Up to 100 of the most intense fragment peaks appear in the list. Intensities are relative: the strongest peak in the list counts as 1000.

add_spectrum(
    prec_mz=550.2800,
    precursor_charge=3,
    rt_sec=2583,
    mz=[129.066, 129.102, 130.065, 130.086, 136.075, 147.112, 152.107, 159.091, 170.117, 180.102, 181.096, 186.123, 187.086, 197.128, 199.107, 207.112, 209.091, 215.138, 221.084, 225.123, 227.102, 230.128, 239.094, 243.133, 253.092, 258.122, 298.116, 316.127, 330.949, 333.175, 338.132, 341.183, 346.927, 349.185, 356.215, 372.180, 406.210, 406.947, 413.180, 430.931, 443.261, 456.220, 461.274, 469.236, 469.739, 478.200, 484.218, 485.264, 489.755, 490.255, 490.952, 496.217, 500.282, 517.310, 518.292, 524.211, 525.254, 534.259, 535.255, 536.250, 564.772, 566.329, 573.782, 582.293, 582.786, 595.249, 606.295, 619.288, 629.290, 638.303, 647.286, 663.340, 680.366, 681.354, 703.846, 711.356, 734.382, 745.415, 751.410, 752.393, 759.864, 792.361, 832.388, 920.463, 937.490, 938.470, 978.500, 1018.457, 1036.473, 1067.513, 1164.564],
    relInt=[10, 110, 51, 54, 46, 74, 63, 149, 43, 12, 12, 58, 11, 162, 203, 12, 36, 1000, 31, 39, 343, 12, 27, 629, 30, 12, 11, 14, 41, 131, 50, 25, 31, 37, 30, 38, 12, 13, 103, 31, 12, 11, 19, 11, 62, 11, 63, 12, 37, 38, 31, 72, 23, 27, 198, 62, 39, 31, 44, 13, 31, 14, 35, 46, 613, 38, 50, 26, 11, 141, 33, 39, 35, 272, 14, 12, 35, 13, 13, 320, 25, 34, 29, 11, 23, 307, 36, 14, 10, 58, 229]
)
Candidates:
* LEIEPEWAYGKKGQ[Deamidated] | good
PTMs: deamidation on Q14
Chemical formula: C76H113N17O24
Mass error: +2.3 ppm
Matched intensity: 74%
Cleavages seen: 10 of 13
From protein: Peptidyl-prolyl cis-trans isomerase FKBP3 (FKBP3, Q00688)
Location: 190-203
Taxon: Homo sapiens
Neutral mass: 1647.818 Da
Residues the ladder does not order: L1-E2, K12-Q14
Ions assigned: 136.08 is imm Y; 159.09 is imm W; 186.12 is internal GK; 199.11 is internal EP-CO; 209.09 is internal EP-H2O; 215.14 is a2; 225.12 is b2-H2O; 227.10 is internal EP; 230.13 is internal WA-CO; 243.13 is b2; 258.12 is internal WA; 298.12 is internal EW-H2O; 316.13 is internal EW; 333.18 is y3; 341.18 is y6²⁺; 349.19 is internal YGK; 356.22 is b3; 413.18 is internal PEW; 443.26 is y4-H2O; 461.27 is y4; 469.74 is y8²⁺; 484.22 is internal PEWA; 485.26 is b4; 518.29 is y5; 525.25 is y9-H2O²⁺; 534.26 is y9²⁺; 573.78 is y10-H2O²⁺; 582.79 is y10²⁺; 638.30 is y11-H2O²⁺; 681.35 is y6; 703.85 is y12²⁺; 711.36 is b6; 752.39 is y7; 759.86 is y13-NH3²⁺; 938.47 is y8; 1067.51 is y9; 1164.56 is y10

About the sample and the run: Sample organism: Homo sapiens. The technique used to fragment the peptides was HCD.